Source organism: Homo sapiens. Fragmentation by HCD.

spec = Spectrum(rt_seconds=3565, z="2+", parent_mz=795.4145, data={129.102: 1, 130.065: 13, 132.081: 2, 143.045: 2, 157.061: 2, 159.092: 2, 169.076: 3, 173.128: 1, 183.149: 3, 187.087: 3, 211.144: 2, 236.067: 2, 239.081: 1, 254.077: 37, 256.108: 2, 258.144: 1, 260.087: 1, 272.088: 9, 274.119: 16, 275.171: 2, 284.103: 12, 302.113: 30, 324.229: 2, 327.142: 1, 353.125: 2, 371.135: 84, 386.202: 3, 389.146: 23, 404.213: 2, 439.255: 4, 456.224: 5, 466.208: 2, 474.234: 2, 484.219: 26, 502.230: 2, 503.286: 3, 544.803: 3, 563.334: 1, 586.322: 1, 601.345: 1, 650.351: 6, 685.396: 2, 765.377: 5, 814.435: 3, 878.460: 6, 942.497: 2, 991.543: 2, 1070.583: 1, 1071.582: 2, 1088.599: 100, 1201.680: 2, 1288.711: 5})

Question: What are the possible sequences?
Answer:
1) DWSIPILDFVEQK - near certain

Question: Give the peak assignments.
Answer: 275.171 y2 +QK; 404.213 y3 +E; 503.286 y4 +V; 650.351 y5 +F; 765.377 y6 +D; 878.460 y7 +L; 991.543 y8 +I; 1088.599 y9 +P; 544.803 y9++; 1201.680 y10 +I; 601.345 y10++; 1288.711 y11 +S; 302.113 b2 +DW; 389.146 b3 +S; 502.230 b4 +I; 129.102 y1-H2O; 258.144 y2-NH3; 386.202 y3-H2O; 1070.583 y9-H2O; 284.103 b2-H2O; 371.135 b3-H2O; 484.219 b4-H2O; 274.119 a2; 474.234 a4; 183.149 internal IP-CO; 211.144 internal IP; 324.229 internal IPI; 439.255 internal PILD; 586.322 internal PILDF; 685.396 internal PILDFV; 159.092 imm. W

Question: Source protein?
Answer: Cilia- and flagella-associated protein 36 (CFAP36, Q96G28), residues 24 to 36.

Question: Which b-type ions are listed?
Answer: b2, b3 and b4.

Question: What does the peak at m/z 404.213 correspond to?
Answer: The peak at m/z 404.213 comes from y3, that is, the last 3 residues (EQK), charge 1+.

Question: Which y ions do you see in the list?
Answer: y2, y3, y4, y5, y6, y7, y8, y9, y10 and y11.